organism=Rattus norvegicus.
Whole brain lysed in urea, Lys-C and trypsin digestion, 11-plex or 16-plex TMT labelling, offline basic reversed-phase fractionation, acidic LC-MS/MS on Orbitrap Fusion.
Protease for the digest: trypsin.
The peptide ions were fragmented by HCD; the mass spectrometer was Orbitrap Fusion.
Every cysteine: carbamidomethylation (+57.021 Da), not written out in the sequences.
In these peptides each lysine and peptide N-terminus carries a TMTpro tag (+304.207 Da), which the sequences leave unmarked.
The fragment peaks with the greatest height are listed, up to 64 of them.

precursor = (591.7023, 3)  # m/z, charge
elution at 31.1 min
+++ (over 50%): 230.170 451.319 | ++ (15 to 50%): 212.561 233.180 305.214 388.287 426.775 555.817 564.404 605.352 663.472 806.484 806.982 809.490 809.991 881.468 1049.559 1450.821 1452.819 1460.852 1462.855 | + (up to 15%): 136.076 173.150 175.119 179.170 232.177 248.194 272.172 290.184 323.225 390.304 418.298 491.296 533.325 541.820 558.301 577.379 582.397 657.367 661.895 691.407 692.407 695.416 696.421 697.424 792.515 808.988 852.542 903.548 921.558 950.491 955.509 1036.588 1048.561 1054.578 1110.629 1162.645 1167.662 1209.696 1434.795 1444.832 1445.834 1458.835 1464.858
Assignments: 451.32 [y1] | 564.40 [y2] | 663.47 [y3] | 792.52 [y4] | 921.56 [y5] | 1036.59 [y6] | 852.54 [b2] | 426.78 [b2²⁺] | 491.30 [b3²⁺] | 1110.63 [b4] | 555.82 [b4²⁺] | 1209.70 [b5] | 605.35 [b5²⁺] | 661.90 [b6²⁺] | 903.55 [y5-H2O] | 305.21 [tag ion]
Candidates, best first:
1) KDEEVLK | 99%
Formula: C61[13C]21H140N12[15N]6O23; Monoisotopic mass: 1772.0865 Da; Bond coverage: 6 of 6; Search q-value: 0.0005; Protein match: Spliceosome RNA helicase Ddx39b (Ddx39b, Q63413); Order taken from the database: none